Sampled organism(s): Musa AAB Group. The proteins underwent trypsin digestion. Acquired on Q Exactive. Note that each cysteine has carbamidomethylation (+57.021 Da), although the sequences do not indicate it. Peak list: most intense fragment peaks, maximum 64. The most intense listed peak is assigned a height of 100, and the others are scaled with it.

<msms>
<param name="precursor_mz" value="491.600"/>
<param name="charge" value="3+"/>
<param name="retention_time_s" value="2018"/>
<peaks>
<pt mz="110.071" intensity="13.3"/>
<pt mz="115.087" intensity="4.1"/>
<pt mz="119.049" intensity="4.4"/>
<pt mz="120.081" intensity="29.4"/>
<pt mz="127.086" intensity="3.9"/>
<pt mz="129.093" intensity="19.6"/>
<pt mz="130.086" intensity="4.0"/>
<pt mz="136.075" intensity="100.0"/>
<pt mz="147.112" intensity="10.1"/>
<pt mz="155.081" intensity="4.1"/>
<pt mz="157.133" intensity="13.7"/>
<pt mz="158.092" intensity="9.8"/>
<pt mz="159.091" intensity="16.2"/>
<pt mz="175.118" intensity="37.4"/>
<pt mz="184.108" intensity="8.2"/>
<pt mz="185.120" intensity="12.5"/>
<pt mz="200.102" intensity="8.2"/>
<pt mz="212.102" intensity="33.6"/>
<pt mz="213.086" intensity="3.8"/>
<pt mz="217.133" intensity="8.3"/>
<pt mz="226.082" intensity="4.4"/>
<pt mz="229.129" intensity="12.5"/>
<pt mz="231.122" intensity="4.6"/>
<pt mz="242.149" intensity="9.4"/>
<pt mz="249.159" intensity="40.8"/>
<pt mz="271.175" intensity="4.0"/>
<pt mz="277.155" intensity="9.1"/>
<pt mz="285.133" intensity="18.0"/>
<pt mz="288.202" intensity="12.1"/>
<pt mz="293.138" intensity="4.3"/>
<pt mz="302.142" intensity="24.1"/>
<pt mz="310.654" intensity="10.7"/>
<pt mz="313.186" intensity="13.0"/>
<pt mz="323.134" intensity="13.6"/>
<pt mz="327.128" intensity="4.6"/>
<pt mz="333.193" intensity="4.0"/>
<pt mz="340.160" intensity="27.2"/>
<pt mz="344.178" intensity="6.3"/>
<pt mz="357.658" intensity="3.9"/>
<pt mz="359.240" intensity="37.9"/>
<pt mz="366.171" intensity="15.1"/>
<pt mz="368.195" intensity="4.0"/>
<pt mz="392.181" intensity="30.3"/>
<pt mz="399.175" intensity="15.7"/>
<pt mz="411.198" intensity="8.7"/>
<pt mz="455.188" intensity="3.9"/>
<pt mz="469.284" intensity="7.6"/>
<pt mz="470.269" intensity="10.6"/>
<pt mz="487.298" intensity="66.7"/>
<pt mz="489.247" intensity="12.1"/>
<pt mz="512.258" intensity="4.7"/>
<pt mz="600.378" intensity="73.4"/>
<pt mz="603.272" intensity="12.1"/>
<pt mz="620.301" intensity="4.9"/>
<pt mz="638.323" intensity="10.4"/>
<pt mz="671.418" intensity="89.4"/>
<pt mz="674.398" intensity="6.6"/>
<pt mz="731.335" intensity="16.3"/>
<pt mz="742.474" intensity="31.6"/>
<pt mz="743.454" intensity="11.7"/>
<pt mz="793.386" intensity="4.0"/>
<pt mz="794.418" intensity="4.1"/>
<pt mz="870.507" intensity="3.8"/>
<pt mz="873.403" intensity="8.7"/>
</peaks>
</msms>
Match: LYDPNQAALQALR - 99%
Molecular formula: C65H105N19O20
Calculated mass: 1471.7783 Da
Order taken from the database: L1-Y2, P4-N5
Fragment annotation: 175.12 y(1) | 288.20 y(2) | 359.24 y(3) | 487.30 y(4) | 600.38 y(5) | 671.42 y(6) | 870.51 y(8) | 277.16 b(2) | 392.18 b(3) | 603.27 b(5) | 731.34 b(6) | 873.40 b(8) | 158.09 y(1)-NH3 | 271.18 y(2)-NH3 | 469.28 y(4)-H2O | 470.27 y(4)-NH3 | 249.16 a(2) | 184.11 int. PN-CO | 200.10 int. QA | 212.10 int. PN | 213.09 int. DP | 242.15 int. LQ | 313.19 int. ALQ | 327.13 int. DPN | 340.16 int. PNQ | 411.20 int. PNQA | 455.19 int. DPNQ | 136.08 imm. Y